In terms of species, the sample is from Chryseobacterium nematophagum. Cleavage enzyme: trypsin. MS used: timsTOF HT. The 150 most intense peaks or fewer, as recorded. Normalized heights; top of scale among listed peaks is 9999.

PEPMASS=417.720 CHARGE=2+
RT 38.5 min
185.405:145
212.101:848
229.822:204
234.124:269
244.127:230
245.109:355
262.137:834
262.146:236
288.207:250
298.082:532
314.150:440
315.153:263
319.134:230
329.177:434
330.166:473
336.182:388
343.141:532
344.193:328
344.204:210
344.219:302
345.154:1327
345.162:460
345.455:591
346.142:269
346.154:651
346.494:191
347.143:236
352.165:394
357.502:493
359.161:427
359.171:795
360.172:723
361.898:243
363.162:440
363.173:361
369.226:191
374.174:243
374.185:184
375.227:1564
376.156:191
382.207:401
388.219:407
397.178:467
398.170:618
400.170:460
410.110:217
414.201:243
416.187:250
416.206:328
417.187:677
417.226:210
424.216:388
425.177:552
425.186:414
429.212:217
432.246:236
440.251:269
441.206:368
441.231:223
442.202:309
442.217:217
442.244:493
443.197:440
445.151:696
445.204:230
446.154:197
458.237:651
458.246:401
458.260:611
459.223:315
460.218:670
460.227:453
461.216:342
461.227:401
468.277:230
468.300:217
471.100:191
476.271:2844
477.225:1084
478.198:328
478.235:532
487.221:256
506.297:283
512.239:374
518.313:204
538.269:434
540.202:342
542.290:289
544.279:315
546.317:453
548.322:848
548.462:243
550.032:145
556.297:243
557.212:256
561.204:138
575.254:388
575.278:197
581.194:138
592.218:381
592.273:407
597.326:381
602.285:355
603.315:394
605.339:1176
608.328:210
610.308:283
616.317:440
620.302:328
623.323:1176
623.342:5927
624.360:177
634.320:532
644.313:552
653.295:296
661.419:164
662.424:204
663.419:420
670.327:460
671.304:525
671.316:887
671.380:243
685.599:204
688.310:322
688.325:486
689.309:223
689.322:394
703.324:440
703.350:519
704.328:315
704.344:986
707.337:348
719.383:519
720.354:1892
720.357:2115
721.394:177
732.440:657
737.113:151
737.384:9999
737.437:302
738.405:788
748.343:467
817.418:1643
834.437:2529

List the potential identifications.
{"PNFTLDK": "high"}

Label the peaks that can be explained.
b(2) 212.101 | y(2)-H2O 244.127 | y(2)-NH3 245.109 | y(2) 262.137 | int TLD 330.166 | b(3) 359.171 | y(3) 375.227 | b(4)-H2O 442.202 | b(4)-NH3 443.197 | y(4)-H2O 458.260 | b(4) 460.218 | y(4) 476.271 | y(5)-H2O 605.339 | y(5) 623.342 | b(6)-H2O 670.327 | b(6)-NH3 671.304 | b(6) 688.325 | b(6) 13C 689.322 | y(6)-H2O 719.383 | y(6)-NH3 720.357 | y(6) 737.384 | precursor 834.437

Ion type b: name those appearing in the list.
b2, b3, b4 and b6.

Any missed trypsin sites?
Count: 0.

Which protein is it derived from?
RHS repeat protein (D1631_08405, A0A3M7TEC9), residues 483 to 489 (shared; other genes: 2).

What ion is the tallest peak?
m/z 737.384 is labelled y(6), which refers to the last 6 residues (NFTLDK), charge 1+.